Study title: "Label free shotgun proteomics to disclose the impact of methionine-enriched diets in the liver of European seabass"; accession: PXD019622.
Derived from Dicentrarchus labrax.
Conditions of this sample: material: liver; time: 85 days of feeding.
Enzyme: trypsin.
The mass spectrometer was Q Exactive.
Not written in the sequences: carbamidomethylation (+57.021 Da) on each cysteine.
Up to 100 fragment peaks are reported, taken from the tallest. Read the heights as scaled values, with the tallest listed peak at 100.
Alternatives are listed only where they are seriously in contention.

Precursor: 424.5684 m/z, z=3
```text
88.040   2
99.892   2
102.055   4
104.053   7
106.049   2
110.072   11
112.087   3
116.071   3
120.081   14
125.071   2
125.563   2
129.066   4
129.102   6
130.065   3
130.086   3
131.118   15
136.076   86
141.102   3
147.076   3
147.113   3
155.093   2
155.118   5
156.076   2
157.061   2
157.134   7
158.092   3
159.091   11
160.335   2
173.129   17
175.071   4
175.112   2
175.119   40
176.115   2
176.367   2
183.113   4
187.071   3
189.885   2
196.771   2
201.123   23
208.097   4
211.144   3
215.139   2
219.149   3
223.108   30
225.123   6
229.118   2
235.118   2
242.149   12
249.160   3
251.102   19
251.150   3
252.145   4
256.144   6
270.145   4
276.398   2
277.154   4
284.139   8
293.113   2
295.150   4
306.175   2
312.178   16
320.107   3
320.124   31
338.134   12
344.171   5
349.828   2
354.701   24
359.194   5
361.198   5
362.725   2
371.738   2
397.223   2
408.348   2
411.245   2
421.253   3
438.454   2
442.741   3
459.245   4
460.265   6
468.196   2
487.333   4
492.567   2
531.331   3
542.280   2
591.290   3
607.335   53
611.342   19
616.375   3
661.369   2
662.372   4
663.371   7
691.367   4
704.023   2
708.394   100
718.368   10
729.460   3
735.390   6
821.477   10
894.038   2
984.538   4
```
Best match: ISSYLPWIHR
Confidence: 0.99
Mods: none; Explained intensity: 64%; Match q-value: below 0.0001; Protein: Haptoglobin (hp, A0A1Z1ED57); Position in protein: 285-294; Measured neutral mass: 1270.683 Da; Residues the ladder does not order: I1-S2, W7-I8
Assigned peaks:
y5	708.394
Y immonium	136.076
y1	175.119
int SSY-H2O	320.124
int SY-CO	223.108
y5 2+	354.701
b2	201.123
y4	611.342
int SY	251.102
a2	173.129
y2	312.178
int SSY	338.134
W immonium	159.091
H immonium	110.072
y6	821.477
int PW	284.139
int PW-CO	256.144
y2-NH3	295.150
y5-NH3	691.367
b2-H2O	183.113
int YL	277.154
y7	984.538
int SS	175.071
b3-H2O	270.145
int YL-CO	249.160
int IH	251.150
int SS-CO	147.076
int LP	211.144
y1-NH3	158.092
R-NH3 immonium	112.087
int LPW	397.223
y4 2+	306.175
y6 2+	411.245
int SS-H2O	157.061